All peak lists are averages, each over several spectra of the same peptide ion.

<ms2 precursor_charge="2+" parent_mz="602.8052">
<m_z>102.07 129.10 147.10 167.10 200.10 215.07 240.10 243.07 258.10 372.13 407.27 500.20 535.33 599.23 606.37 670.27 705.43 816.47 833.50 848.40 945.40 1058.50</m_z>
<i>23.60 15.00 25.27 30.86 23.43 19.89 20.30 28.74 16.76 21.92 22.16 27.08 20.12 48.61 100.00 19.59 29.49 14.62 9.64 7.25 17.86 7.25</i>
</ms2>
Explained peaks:
m/z 606.37: y5+
m/z 599.23: b5+
m/z 705.43: y6+
m/z 243.07: b2+
m/z 500.20: b4+
m/z 147.10: y1+
m/z 407.27: y3+
m/z 372.13: b3+
m/z 535.33: y4+
m/z 215.07: a2+
m/z 670.27: b6+
m/z 945.40: b8+
m/z 129.10: y1-H2O+
m/z 816.47: y7-NH3+
m/z 833.50: y7+
m/z 1058.50: b9+
Match: Q(pyro)MEQVAQFLK (0.99)
Modifications: cyclisation to pyroglutamate on Q1; Cleavages seen: 8 of 9; Protein match: Transgelin (Tagln, P31232); Residues: 90-99

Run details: The sample derives from Rattus norvegicus. Fragmentation | CID. The fragment scans are low resolution (about ±0.5 m/z).